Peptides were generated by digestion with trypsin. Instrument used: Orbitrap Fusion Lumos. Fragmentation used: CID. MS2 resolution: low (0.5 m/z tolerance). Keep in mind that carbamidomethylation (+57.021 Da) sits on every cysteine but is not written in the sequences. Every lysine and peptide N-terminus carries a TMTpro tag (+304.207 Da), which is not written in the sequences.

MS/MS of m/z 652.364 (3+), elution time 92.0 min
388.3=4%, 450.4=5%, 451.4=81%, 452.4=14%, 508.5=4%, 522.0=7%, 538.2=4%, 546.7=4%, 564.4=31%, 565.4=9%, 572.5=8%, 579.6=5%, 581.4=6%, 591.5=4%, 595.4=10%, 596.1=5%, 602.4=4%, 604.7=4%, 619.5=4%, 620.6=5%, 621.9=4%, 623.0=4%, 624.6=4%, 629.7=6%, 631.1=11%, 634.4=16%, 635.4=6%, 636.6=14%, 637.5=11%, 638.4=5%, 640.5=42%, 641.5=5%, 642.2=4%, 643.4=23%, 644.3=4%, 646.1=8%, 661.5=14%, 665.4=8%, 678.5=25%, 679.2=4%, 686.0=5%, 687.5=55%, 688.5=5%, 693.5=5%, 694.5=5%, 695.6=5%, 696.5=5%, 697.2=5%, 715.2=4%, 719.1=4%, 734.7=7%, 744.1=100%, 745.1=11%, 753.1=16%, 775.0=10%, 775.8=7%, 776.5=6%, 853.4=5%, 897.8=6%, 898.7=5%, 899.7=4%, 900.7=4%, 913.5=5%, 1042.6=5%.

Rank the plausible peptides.
GYQPYEFTTLK
ID confidence: good, 95%

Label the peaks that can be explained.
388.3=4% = ?, 450.4=5% = ?, 451.4=81% = y1, 452.4=14% = y1 iso1, 508.5=4% = ?, 522.0=7% = ?, 538.2=4% = ?, 546.7=4% = ?, 564.4=31% = y2, 565.4=9% = y2 iso1, 572.5=8% = ?, 579.6=5% = ?, 581.4=6% = ?, 591.5=4% = ?, 595.4=10% = b7²⁺, 596.1=5% = ?, 602.4=4% = ?, 604.7=4% = ?, 619.5=4% = ?, 620.6=5% = ?, 621.9=4% = ?, 623.0=4% = ?, 624.6=4% = ?, 629.7=6% = ?, 631.1=11% = ?, 634.4=16% = ?, 635.4=6% = ?, 636.6=14% = ?, 637.5=11% = ?, 638.4=5% = ?, 640.5=42% = ?, 641.5=5% = ?, 642.2=4% = ?, 643.4=23% = ?, 644.3=4% = ?, 646.1=8% = b8²⁺, 661.5=14% = ?, 665.4=8% = y3, 678.5=25% = ?, 679.2=4% = ?, 686.0=5% = ?, 687.5=55% = b9-H2O²⁺, 688.5=5% = ?, 693.5=5% = ?, 694.5=5% = ?, 695.6=5% = ?, 696.5=5% = ?, 697.2=5% = ?, 715.2=4% = ?, 719.1=4% = ?, 734.7=7% = ?, 744.1=100% = b10-H2O²⁺, 745.1=11% = ?, 753.1=16% = b10²⁺, 775.0=10% = ?, 775.8=7% = ?, 776.5=6% = ?, 853.4=5% = ?, 897.8=6% = ?, 898.7=5% = ?, 899.7=4% = ?, 900.7=4% = ?, 913.5=5% = ?, 1042.6=5% = ?.

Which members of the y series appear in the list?
y1, y2 and y3.

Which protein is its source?
Islet cell autoantigen 1 (Ica1, Q63054), residues 257 to 267.